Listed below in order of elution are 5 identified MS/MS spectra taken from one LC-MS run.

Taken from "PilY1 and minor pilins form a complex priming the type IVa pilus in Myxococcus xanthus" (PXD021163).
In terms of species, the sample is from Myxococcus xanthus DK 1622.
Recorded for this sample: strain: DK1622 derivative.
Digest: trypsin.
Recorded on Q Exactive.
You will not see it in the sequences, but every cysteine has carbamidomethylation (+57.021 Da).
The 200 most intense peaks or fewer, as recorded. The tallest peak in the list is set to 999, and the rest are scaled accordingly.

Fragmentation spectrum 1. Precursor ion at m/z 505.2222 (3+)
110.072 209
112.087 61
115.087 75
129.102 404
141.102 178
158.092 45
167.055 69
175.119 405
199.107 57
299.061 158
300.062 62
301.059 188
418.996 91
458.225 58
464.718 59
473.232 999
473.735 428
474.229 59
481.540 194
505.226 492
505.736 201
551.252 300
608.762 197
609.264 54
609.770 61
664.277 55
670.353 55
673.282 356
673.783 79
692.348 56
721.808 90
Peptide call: APEDGEEREPNDR
Match confidence: firm
Calculated monoisotopic mass: 1512.6441 Da
Cleavages seen: 6 of 12
Protein's organism: Myxococcus xanthus
Order not shown by the fragments: G5-E6, E7-D12
Peaks accounted for: Imm-R-17 at 112.087, a2 at 141.102, y1-17 at 158.092, y1 at 175.119, y7^2 at 458.225, y12^3 at 481.540, parent^3 at 505.226, y9^2 at 551.252, y10^2 at 608.762, y10^2 13C at 609.264, y10^2 13C2 at 609.770, y11-18^2 at 664.277, y11^2 at 673.282, y11^2 13C at 673.783, y12^2 at 721.808

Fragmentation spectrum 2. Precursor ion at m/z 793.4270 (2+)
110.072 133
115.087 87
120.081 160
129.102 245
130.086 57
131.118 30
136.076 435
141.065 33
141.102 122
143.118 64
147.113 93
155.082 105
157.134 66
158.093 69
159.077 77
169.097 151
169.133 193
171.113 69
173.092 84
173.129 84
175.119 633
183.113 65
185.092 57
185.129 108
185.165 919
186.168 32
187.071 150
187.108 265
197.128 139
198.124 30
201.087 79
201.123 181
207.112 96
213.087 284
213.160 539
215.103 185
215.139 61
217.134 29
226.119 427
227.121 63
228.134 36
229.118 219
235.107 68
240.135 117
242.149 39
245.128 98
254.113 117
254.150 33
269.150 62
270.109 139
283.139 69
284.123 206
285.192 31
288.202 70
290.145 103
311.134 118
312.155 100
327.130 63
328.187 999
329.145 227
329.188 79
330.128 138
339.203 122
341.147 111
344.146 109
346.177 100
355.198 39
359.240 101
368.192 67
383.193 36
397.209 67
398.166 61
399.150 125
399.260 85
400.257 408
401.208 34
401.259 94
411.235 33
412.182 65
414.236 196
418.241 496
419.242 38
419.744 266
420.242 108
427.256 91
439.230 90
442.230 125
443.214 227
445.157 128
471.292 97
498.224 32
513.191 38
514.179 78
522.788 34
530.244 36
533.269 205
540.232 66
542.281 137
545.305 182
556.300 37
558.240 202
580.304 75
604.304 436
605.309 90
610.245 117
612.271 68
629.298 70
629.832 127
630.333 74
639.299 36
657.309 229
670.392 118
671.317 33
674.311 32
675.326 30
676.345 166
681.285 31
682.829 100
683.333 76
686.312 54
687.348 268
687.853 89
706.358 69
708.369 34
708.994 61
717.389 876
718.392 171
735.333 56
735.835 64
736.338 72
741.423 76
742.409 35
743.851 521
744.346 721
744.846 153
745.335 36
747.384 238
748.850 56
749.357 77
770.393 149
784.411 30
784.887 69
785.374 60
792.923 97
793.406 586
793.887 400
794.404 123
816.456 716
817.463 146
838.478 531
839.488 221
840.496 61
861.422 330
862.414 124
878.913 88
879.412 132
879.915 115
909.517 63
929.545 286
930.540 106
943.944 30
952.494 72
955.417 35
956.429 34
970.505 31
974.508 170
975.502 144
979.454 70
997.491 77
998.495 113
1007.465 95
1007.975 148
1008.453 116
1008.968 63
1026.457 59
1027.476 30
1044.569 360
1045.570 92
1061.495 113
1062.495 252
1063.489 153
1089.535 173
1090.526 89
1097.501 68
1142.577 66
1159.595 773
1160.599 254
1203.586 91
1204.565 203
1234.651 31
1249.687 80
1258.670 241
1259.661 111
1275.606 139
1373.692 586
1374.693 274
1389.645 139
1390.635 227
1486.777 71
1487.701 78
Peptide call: VLDVDDLVIADKDR
Match confidence: firm
Calculated monoisotopic mass: 1584.8359 Da
Cleavages seen: 13 of 13
Protein's organism: Myxococcus xanthus
Order not shown by the fragments: none
Peaks accounted for: internal-IA-28 at 157.134, y1-17 at 158.093, internal-AD-28 at 159.077, y1 at 175.119, internal-IA at 185.129, a2 at 185.165, a2 13C at 186.168, internal-AD at 187.071, internal-DV-28 at 187.108, internal-LD-28 at 201.123, b2 at 213.160, internal-DV at 215.103, internal-LD at 229.118, y2 at 290.145, b3 at 328.187, b3 13C at 329.188, internal-DVD at 330.128, internal-DDL at 344.146, a4 at 399.260, y3 at 418.241, y3 13C at 419.242, b4 at 427.256, internal-LDVD at 443.214, internal-DVDD at 445.157, y9^2 at 522.788, y4 at 533.269, b5 at 542.281, y10^2 at 580.304, y5 at 604.304, y5 13C at 605.309, y11^2 at 629.832, y11^2 13C at 630.333, b6-18 at 639.299, b6 at 657.309, y12^2 at 687.348, y12^2 13C at 687.853, y6 at 717.389, y6 13C at 718.392, b7 at 770.393, y7 at 816.456, y7 13C at 817.463, y8 at 929.545, y8 13C at 930.540, y9 at 1044.569, y9 13C at 1045.570, y10-17 at 1142.577, y10 at 1159.595, y10 13C at 1160.599, y11 at 1258.670, y12 at 1373.692, y12 13C at 1374.693, y13 at 1486.777
Likely interfering peptide: EAAGIPFTPDAGPGDAAPAAQAPGVK (3+, m/z 792.73): y1 at 147.113, b2 at 201.087, b4 at 329.145, y4 at 400.257, b5 at 442.230, y5 at 471.292, y7 at 670.392, y8 at 741.423, y9 at 838.478, y10 at 909.517

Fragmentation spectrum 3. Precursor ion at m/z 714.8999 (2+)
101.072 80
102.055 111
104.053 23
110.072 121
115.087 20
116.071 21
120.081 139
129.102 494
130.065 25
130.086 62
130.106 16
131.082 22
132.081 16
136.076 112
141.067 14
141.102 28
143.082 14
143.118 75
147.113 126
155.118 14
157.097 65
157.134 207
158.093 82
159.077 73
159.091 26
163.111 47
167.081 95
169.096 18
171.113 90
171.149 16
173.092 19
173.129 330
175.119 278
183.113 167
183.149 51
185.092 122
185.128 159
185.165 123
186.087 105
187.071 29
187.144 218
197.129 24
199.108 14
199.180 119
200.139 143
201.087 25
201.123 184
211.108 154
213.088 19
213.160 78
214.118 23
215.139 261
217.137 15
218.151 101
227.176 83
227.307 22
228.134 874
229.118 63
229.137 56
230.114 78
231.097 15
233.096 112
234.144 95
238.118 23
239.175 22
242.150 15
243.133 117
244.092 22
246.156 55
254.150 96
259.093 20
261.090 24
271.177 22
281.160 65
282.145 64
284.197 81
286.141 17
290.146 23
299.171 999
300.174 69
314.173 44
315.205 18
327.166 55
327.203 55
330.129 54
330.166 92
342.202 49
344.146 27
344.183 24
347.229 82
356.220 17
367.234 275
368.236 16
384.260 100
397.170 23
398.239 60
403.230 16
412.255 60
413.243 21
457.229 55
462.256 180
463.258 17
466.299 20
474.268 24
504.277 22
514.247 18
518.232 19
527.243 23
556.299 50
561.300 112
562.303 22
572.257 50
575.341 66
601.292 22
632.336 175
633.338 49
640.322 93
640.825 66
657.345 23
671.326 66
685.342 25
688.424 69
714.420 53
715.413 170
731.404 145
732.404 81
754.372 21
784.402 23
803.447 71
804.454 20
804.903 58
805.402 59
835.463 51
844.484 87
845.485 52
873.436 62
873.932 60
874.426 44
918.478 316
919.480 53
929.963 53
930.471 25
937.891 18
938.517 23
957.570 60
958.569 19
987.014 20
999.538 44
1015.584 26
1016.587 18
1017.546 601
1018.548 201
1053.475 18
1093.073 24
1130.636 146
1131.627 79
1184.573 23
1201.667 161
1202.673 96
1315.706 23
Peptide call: LNAIVDDLLDLSK
Match confidence: firm
Calculated monoisotopic mass: 1427.7872 Da
Cleavages seen: 12 of 12
Protein's organism: Myxococcus xanthus
Order not shown by the fragments: none
Peaks accounted for: y1-18 at 129.102, y1-17 at 130.086, y1-18 13C at 130.106, y1 at 147.113, a2 at 200.139, b2-17 at 211.108, b2 at 228.134, b2 13C at 229.137, y2 at 234.144, a3 at 271.177, b3-18 at 281.160, b3-17 at 282.145, internal-AIV at 284.197, b3 at 299.171, b3 13C at 300.174, internal-VDD at 330.129, internal-DLL at 342.202, internal-DDL at 344.146, y3 at 347.229, a4 at 384.260, internal-NAIV at 398.239, b4 at 412.255, internal-DDLL at 457.229, y4 at 462.256, y4 13C at 463.258, y5 at 575.341, y6 at 688.424, y7 at 803.447, y7 13C at 804.454, y8 at 918.478, y8 13C at 919.480, y9-18 at 999.538, y9 at 1017.546, y9 13C at 1018.548, y10 at 1130.636, y11 at 1201.667, y11 13C at 1202.673, y12 at 1315.706

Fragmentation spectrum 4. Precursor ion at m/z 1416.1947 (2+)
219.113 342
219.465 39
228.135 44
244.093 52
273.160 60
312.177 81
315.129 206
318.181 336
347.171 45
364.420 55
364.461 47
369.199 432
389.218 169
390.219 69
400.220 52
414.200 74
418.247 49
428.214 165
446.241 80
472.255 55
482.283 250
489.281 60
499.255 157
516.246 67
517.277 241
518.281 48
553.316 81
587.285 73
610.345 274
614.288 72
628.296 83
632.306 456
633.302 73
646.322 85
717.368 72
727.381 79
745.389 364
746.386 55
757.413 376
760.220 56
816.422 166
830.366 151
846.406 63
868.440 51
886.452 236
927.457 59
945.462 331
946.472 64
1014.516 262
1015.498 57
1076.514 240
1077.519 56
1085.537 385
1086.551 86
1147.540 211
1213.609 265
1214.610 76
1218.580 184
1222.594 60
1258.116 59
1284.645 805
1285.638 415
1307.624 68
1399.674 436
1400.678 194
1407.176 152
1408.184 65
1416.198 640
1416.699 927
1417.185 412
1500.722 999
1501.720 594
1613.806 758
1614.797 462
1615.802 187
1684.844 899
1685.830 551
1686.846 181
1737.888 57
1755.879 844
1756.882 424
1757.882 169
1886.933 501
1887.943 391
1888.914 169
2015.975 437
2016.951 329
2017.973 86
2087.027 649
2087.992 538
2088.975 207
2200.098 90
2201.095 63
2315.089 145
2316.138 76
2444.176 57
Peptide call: AFVAGADIAEMAALTDAQAQEFGALGHR
Match confidence: firm
Calculated monoisotopic mass: 2830.3708 Da
Cleavages seen: 25 of 27
Protein's organism: Myxococcus xanthus
Order not shown by the fragments: A1-F2, H27-R28
Peaks accounted for: b2 at 219.113, internal-VAG at 228.135, internal-GAD at 244.093, y2 at 312.177, internal-DAQ at 315.129, b3 at 318.181, y3 at 369.199, b4 at 389.218, b4 13C at 390.219, a5 at 418.247, b5 at 446.241, y4 at 482.283, a6 at 489.281, b6 at 517.277, b6 13C at 518.281, y5 at 553.316, y6 at 610.345, b7-18 at 614.288, b7 at 632.306, b8-18 at 727.381, b8 at 745.389, b8 13C at 746.386, y7 at 757.413, b9 at 816.422, y8-18 at 868.440, y8 at 886.452, b10-18 at 927.457, b10 at 945.462, b10 13C at 946.472, y9 at 1014.516, b11 at 1076.514, b11 13C at 1077.519, y10 at 1085.537, b12 at 1147.540, y11 at 1213.609, y11 13C at 1214.610, b13 at 1218.580, y12 at 1284.645, y12 13C at 1285.638, y13 at 1399.674, y13 13C at 1400.678, parent-18^2 at 1407.176, parent^2 at 1416.198, parent^2 13C at 1416.699, y14 at 1500.722, y14 13C at 1501.720, y15 at 1613.806, y15 13C at 1614.797, y15 13C2 at 1615.802, y16 at 1684.844, y17-18 at 1737.888, y17 at 1755.879, y17 13C at 1756.882, y17 13C2 at 1757.882, y18 at 1886.933, y18 13C at 1887.943, y19 at 2015.975, y20 at 2087.027, y21 at 2200.098, y21 13C at 2201.095, y22 at 2315.089

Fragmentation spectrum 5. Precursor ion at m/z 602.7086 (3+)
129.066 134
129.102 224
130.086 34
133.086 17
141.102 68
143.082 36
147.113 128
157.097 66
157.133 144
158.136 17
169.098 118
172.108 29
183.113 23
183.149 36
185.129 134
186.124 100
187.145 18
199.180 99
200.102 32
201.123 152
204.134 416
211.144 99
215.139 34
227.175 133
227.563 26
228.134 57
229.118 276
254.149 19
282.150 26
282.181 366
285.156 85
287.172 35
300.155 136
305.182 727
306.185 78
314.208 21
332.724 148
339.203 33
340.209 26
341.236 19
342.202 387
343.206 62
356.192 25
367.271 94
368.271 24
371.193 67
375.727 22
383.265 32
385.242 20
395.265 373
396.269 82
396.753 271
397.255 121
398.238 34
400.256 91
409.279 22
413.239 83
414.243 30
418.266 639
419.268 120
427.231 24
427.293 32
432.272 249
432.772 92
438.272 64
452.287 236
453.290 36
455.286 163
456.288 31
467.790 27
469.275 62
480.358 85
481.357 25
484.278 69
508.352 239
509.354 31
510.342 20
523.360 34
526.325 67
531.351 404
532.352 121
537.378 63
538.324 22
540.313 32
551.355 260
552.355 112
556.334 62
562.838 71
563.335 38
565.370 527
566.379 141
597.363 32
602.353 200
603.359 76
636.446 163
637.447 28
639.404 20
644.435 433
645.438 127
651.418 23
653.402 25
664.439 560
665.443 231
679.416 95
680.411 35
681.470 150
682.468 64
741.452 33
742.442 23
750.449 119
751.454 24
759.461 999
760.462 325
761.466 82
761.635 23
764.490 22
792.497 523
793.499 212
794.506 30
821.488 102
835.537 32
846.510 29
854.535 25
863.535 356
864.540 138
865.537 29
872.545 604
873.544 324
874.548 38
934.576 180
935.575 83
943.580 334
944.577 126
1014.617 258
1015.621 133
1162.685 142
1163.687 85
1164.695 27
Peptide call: LPALIGVQAALDLILTGK
Match confidence: good
Next best: PLALIGVQAALDLILTGK [speculative]
Calculated monoisotopic mass: 1805.1026 Da
Cleavages seen: 16 of 17
Protein's organism: Myxococcus xanthus
Order not shown by the fragments: L1-P2
Peaks accounted for (top candidate): y1-18 at 129.102, y1-17 at 130.086, internal-PA-28 at 141.102, internal-AA at 143.082, y1 at 147.113, internal-GV at 157.097, internal-AL-28 at 157.133, internal-AL-28 13C at 158.136, internal-PA at 169.098, internal-QA-28 at 172.108, a2 at 183.149, internal-AL at 185.129, y2-18 at 186.124, internal-LT-28 at 187.145, internal-LI-28 at 199.180, internal-QA at 200.102, y4-17^2 at 201.123, y2 at 204.134, b2 at 211.144, internal-LT at 215.139, internal-LI at 227.175, internal-VQ at 228.134, internal-LD at 229.118, b3 at 282.181, internal-GVQ at 285.156, y3-18 at 287.172, internal-ALD at 300.155, y3 at 305.182, y3 13C at 306.185, y6-17^2 at 314.208, internal-LDL at 342.202, internal-LDL 13C at 343.206, internal-GVQA at 356.192, a4 at 367.271, a4 13C at 368.271, internal-AALD at 371.193, internal-LIGV at 383.265, internal-ILTG at 385.242, b4 at 395.265, b4 13C at 396.269, internal-IGVQ at 398.238, y4-18 at 400.256, internal-ALDL at 413.239, internal-ALDL 13C at 414.243, y4 at 418.266, y4 13C at 419.268, internal-PALIG at 452.287, internal-PALIG 13C at 453.290, internal-LDLI at 455.286, internal-LDLI 13C at 456.288, a5 at 480.358, a5 13C at 481.357, b5 at 508.352, b5 13C at 509.354, y5 at 531.351, y5 13C at 532.352, a6 at 537.378, internal-PALIGV at 551.355, internal-PALIGV 13C at 552.355, y11-18^2 at 562.838, y11-18^2 13C at 563.335, b6 at 565.370, b6 13C at 566.379, a7 at 636.446, a7 13C at 637.447, y6 at 644.435, y6 13C at 645.438, b7 at 664.439, b7 13C at 665.443, y7-18 at 741.452, y7-17 at 742.442, y7 at 759.461, y7 13C at 760.462, y7 13C2 at 761.466, b8 at 792.497, b8 13C at 793.499, b8 13C2 at 794.506, a9 at 835.537, b9-17 at 846.510, y8-18 at 854.535, b9 at 863.535, b9 13C at 864.540, b9 13C2 at 865.537, y8 at 872.545, y8 13C at 873.544, y8 13C2 at 874.548, b10 at 934.576, b10 13C at 935.575, y9 at 943.580, y9 13C at 944.577, y10 at 1014.617, y10 13C at 1015.621, b12 at 1162.685, b12 13C at 1163.687, b12 13C2 at 1164.695